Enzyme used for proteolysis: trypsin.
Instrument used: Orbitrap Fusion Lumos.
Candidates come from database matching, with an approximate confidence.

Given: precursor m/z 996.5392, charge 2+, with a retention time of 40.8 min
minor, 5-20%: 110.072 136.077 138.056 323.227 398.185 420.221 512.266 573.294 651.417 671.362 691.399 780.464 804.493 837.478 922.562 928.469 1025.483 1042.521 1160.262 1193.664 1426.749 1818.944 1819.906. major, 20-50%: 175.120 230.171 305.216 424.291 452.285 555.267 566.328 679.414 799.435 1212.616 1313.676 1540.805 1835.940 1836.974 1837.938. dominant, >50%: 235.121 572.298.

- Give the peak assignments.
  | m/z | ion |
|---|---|
| 175.12 | y_1 +R |
| 572.30 | y_4 +PHY |
| 671.36 | y_5 +V |
| 799.44 | y_6 +Q |
| 928.47 | y_7 +E |
| 1042.52 | y_8 +N |
| 1212.62 | y_10 +GL |
| 1313.68 | y_11 +T |
| 1426.75 | y_12 +L |
| 1540.81 | y_13 +N |
| 452.29 | b_1 +[TMTpro]-F |
| 566.33 | b_2 +N |
| 679.41 | b_3 +L |
| 780.46 | b_4 +T |
| 837.48 | b_5 +G |
| 1193.66 | b_8 +LNE |
| 555.27 | y_4-NH3 |
| 1025.48 | y_8-NH3 |
| 424.29 | a_1 |
| 651.42 | a_3 |
| 235.12 | int PH |
| 398.19 | int PHY |
| 110.07 | immonium H |
| 136.08 | immonium Y |
| 305.22 | whole tag |

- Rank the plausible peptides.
  [TMTpro]-FNLTGLNEQVPHYR
ID confidence: very strong, 99%

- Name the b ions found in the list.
  b1, b2, b3, b4, b5 and b8.

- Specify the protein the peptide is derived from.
  Casein kinase II subunit beta (Csnk2b, P67871), residues 34 to 47; the same sequence is also encoded elsewhere (other genes: 1).

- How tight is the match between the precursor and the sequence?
  Referenced to the computed m/z of 996.5348, the error is +4.5 ppm.